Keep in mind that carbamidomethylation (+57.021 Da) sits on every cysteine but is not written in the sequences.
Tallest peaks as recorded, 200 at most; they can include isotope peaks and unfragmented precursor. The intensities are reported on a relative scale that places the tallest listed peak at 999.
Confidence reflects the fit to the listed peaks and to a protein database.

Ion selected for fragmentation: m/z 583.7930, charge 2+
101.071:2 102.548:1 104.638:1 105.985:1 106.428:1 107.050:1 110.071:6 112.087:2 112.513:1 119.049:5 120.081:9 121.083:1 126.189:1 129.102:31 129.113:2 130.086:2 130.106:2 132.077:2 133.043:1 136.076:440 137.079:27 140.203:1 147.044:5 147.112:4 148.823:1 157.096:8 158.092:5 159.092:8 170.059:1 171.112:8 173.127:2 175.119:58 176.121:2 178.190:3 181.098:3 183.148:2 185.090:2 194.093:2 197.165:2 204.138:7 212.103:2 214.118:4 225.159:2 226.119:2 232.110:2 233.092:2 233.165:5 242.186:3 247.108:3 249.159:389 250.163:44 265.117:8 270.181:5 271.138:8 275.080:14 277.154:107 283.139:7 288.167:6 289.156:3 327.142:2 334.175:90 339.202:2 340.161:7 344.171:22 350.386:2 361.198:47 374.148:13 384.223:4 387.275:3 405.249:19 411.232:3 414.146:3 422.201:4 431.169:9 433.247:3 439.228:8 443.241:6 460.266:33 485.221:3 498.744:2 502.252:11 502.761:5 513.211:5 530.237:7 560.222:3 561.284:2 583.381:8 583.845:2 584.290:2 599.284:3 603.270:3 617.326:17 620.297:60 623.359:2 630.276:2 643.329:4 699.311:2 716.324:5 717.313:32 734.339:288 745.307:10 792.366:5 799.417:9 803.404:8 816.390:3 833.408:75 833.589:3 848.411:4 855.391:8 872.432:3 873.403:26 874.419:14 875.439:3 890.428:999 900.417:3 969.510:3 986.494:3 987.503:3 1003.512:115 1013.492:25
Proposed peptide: YLGVNCVWR
Certainty: confident
Mods: only the fixed ones
Calculated mass: 1165.5702 Da
Precursor error: +1.0 ppm
Order not shown by the fragments: none
Assignments: [(175.119, "y1"), (361.198, "y2"), (460.266, "y3"), (620.297, "y4"), (734.339, "y5"), (833.408, "y6"), (890.428, "y7"), (1003.512, "y8"), (277.154, "b2"), (334.175, "b3"), (433.247, "b4"), (158.092, "y1-NH3"), (344.171, "y2-NH3"), (443.241, "y3-NH3"), (603.270, "y4-NH3"), (717.313, "y5-NH3"), (873.403, "y7-NH3"), (986.494, "y8-NH3"), (249.159, "a2"), (405.249, "a4"), (129.102, "int GV-CO"), (157.096, "int GV"), (171.112, "int LG"), (214.118, "int VN"), (270.181, "int LGV"), (271.138, "int GVN"), (275.080, "int NC"), (374.148, "int VNC"), (384.223, "int LGVN"), (431.169, "int GVNC"), (112.087, "immonium R-NH3"), (129.113, "immonium R"), (133.043, "immonium C(cam)"), (136.076, "immonium Y"), (159.092, "immonium W"), (130.106, "int GV-CO iso1"), (137.079, "immonium Y iso1"), (176.121, "y1 iso1"), (250.163, "a2 iso1"), (987.503, "y8-NH3 iso1")]

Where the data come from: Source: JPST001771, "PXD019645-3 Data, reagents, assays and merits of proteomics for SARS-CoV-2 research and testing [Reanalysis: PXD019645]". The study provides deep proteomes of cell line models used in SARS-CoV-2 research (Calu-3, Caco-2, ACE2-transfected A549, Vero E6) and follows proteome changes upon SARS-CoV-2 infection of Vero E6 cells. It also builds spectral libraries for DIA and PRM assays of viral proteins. Proteolysis was carried out with trypsin. Acquisition was done on Orbitrap Fusion Lumos.